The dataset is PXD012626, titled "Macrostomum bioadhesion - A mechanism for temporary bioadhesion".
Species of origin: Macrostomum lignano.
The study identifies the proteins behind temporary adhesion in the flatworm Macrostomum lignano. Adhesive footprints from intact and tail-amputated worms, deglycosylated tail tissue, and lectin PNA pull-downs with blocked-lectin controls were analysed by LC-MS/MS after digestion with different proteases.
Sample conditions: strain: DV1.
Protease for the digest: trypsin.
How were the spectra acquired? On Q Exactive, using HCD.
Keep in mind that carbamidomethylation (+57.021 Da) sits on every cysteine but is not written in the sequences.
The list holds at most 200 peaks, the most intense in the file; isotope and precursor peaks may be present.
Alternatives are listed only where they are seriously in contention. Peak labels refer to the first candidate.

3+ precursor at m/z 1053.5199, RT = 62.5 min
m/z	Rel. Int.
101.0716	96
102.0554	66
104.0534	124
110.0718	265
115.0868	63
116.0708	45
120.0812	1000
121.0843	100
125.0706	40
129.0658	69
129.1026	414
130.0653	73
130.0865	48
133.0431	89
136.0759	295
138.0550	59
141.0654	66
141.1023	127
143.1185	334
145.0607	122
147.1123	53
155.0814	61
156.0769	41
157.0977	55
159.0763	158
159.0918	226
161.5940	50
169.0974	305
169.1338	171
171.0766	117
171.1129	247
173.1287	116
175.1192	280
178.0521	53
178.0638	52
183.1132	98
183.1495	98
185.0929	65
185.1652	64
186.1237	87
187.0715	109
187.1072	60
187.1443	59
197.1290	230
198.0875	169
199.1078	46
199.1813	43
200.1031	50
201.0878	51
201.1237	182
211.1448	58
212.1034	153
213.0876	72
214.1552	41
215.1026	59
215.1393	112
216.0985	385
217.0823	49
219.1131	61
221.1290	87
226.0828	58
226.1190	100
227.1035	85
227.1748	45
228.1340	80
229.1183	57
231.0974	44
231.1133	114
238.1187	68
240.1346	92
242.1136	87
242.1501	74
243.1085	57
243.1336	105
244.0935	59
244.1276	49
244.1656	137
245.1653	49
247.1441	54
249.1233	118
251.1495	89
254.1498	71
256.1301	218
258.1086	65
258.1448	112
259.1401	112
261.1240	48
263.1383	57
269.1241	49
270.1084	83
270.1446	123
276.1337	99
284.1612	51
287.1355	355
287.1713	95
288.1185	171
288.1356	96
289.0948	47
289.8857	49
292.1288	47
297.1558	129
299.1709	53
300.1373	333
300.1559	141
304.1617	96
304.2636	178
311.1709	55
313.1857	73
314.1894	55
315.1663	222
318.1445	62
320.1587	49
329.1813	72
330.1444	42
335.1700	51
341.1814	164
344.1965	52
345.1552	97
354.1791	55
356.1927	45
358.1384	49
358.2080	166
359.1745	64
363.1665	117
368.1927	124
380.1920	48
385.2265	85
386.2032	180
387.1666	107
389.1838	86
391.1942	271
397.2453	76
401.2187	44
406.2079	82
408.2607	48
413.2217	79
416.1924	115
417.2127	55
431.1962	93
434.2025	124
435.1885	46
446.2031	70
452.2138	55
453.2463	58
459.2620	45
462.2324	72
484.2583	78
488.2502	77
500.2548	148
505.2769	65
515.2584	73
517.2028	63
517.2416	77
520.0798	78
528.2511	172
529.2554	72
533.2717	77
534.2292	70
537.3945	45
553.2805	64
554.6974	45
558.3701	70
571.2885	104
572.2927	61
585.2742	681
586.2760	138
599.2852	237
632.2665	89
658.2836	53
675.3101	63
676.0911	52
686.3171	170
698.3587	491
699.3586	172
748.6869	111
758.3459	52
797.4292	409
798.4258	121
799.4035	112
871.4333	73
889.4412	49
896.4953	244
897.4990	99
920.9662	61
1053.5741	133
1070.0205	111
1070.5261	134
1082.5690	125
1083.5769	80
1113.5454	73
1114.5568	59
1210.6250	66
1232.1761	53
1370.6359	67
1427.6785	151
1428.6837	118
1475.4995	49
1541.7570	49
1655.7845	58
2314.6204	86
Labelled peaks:
175.1192: y1 +R
304.1617: y2 +E
391.1942: y3 +S
528.2511: y4 +H
585.2742: y5 +G
698.3587: y6 +L
797.4292: y7 +V
896.4953: y8 +V
1082.5690: y9 +W
1210.6250: y10 +Q
1427.6785: y12 +GC
1655.7845: y14 +DI
1070.0205: y19^2
1113.5454: y20^2 +S
171.1129: b2 +VA
258.1448: b3 +S
315.1663: b4 +G
386.2032: b5 +A
533.2717: b6 +F
287.1355: y2-NH3
240.1346: b3-H2O
297.1558: b4-H2O
368.1927: b5-H2O
515.2584: b6-H2O
143.1185: a2
287.1713: a4
358.2080: a5
505.2769: a6
129.0658: internal-GA
141.0654: internal-AS-H2O
141.1023: internal-PA-CO
145.0607: internal-SG
157.0977: internal-SP-CO
159.0763: internal-AS
169.0974: internal-PA
173.1287: internal-IS-CO
183.1132: internal-IS-H2O
185.0929: internal-SP
187.0715: internal-GE
198.0875: internal-ASG-H2O
201.1237: internal-IS
215.1393: internal-EI-CO
216.0985: internal-ASG
217.0823: internal-SE
219.1131: internal-AF
221.1290: internal-FT-CO
229.1183: internal-DI
231.1133: internal-FT-H2O
238.1187: internal-SPA-H2O
243.1336: internal-EI
249.1233: internal-FT
256.1301: internal-SPA
270.1084: internal-TGE-H2O
276.1337: internal-GAF
288.1185: internal-TGE
289.0948: internal-CQ
300.1373: internal-PAM
300.1559: internal-GEI
320.1587: internal-AFT
363.1665: internal-SGAF
385.2265: internal-WVV
387.1666: internal-SPAM
413.2217: internal-PAMI
431.1962: internal-MIAD
435.1885: internal-FTGE
484.2583: internal-PAMIA
599.2852: internal-PAMIAD
101.0716: Imm-Q
102.0554: Imm-E
104.0534: Imm-M
110.0718: Imm-H
120.0812: Imm-F
133.0431: Imm-C(cam)
159.0918: Imm-W
121.0843: Imm-F iso1
288.1356: y2-NH3 iso1
529.2554: y4 iso1
586.2760: y5 iso1
699.3586: y6 iso1
798.4258: y7 iso1
897.4990: y8 iso1
1070.5261: y19^2 iso1
1083.5769: y9 iso1
1428.6837: y12 iso1
Rank 1: VASGAFTGEISPAMIADIGCQWVVLGHSER, high
Formula: C138H216N38O43S2 | Share of listed intensity explained: 60% | Bonds covered: 19 of 29 | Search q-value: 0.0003 | Measured neutral mass: 3157.538 Da